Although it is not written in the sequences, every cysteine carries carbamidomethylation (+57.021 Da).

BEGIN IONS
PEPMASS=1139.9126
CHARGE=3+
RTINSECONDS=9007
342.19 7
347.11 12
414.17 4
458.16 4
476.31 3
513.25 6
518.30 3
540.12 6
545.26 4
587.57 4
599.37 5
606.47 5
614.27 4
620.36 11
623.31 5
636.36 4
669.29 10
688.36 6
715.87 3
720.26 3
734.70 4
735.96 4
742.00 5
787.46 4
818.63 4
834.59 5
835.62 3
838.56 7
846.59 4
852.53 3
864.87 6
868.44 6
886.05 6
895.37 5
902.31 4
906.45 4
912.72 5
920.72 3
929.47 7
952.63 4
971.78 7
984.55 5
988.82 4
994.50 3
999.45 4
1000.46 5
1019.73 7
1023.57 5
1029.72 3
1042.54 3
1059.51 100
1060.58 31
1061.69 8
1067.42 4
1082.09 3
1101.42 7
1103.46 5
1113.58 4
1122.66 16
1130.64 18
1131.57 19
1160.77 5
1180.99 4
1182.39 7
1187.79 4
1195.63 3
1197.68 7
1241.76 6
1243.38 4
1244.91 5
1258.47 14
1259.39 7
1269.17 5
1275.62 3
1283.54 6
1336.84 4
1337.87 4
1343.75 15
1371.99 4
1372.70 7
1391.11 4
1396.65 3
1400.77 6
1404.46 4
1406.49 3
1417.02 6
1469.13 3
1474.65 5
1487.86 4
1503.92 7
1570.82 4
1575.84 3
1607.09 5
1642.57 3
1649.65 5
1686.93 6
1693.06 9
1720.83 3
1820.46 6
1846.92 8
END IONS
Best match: AM[+15.9949]KPDEFAQIQQAVITQMLQAPQTLGEEASK
Posterior probability: 99%
Next best: n/a
Mods: oxidation on M2
Molecular formula: C147H241N39O50S2
Monoisotopic mass: 3416.6956 Da
Mass error: +6.0 ppm
Explained intensity: 33%
Bond coverage: 10 of 30
Protein match: Protease 3 (ptrA, P05458)
Measured neutral mass: 3416.716 Da
Order taken from the database: A1-K3, D5-E6, F7-A8, Q9-Q11, Q12-A13, V14-I15, T16-Q20, P22-L25, G26-K31
What each peak is:
- 1059.51: y10
- 1060.58: y10 isotope
- 1130.64: y11
- 1258.47: y12 or b11-NH3
- 347.11: b3
- 620.36: y6
- 1686.93: b15
- 688.36: b6
- 1474.65: b13
- 906.45: b8
- 1113.58: y11-NH3
- 1487.86: y27^2+
- 545.26: y5-H2O
- 1042.54: y10-NH3
- 1275.62: b11

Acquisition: Sampled organism(s): Escherichia coli. The study compares the proteome of Escherichia coli in exponential growth in LB with cells that were suddenly shifted to carbon-free M9 salts for 4 hours. Each condition has two biological replicates, analysed label-free. Recorded for this sample: material: cells. Proteins were digested with trypsin. Spectra from LTQ Orbitrap Elite, fragmentation method CID. Fragment tolerance: 0.5 m/z.